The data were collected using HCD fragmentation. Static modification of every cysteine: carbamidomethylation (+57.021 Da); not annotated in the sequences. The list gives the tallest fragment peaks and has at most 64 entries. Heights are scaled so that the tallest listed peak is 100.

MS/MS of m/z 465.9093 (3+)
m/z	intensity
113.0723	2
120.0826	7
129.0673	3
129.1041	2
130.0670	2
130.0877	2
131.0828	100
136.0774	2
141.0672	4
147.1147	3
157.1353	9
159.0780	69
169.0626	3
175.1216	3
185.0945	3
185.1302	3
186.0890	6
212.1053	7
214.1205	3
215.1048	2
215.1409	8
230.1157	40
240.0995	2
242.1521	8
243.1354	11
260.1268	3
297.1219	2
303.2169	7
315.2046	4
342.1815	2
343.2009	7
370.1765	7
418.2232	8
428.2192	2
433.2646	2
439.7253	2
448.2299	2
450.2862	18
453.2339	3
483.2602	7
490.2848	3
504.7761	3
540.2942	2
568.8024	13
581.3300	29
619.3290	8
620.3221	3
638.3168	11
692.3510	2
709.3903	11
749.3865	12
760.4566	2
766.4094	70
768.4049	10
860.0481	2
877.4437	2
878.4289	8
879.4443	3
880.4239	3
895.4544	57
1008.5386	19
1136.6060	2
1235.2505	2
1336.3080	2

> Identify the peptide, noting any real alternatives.
1. SATGALEGQMFRK | 0.99

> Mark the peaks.
120.0826  immonium F
129.0673  internal-GA
129.1041  y1-H2O
130.0877  y1-NH3
131.0828  a2
141.0672  b2-H2O
147.1147  y1
157.1353  internal-AL-CO
159.0780  b2
185.1302  internal-AL
186.0890  internal-GQ
212.1053  internal-ATG-H2O
215.1409  internal-LE-CO
230.1157  internal-ATG
242.1521  internal-GAL
243.1354  internal-LE
260.1268  b3
303.2169  y2
343.2009  internal-TGAL
370.1765  b5-H2O
428.2192  internal-LEGQ
433.2646  y3-NH3
448.2299  y7^2
450.2862  y3
483.2602  b6-H2O
504.7761  y8^2
540.2942  y9^2
568.8024  y10^2
581.3300  y4
619.3290  y11^2
709.3903  y5
749.3865  y6-NH3
766.4094  y6
877.4437  y7-H2O
878.4289  y7-NH3
895.4544  y7
1008.5386  y8
1136.6060  y10

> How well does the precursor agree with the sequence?
That is an error of +6.0 ppm, since the calculated m/z is 465.9065.

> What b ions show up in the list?
b2 and b3.

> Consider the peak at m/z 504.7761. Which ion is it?
At m/z 504.7761 the ion is y8^2, which denotes the last 8 residues (LEGQMFRK), charge 2+.

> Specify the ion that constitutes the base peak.
m/z 131.0828 is labelled a2, which refers to the first 2 residues (SA), charge 1+, minus CO.